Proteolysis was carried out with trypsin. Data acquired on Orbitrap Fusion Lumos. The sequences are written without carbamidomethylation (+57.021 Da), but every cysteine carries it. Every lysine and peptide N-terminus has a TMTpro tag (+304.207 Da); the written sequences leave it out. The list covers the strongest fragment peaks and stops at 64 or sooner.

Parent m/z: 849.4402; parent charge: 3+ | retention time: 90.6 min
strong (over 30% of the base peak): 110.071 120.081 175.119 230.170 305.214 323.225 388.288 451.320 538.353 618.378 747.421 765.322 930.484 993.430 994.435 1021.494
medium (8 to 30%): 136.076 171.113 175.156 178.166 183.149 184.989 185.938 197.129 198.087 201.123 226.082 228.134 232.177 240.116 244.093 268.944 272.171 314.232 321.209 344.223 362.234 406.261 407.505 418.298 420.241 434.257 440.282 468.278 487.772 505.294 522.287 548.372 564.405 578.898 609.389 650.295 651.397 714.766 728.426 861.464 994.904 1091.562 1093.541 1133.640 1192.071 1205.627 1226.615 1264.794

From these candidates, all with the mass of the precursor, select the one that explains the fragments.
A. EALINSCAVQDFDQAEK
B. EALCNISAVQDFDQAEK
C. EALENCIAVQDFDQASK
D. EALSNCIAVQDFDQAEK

Pick C, EALENCIAVQDFDQASK. The counts of b and y ions that match are 6 for A, 6 for B, 9 for C and 6 for D.

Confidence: secure, 99%
Labelled peaks:
b6: 1021.49
y1: 451.32
b3: 618.38
y2: 538.35
whole tag: 305.21
b4: 747.42
immonium F: 120.08
b2: 505.29
y3: 609.39
b1: 434.26
b5: 861.46
a1: 406.26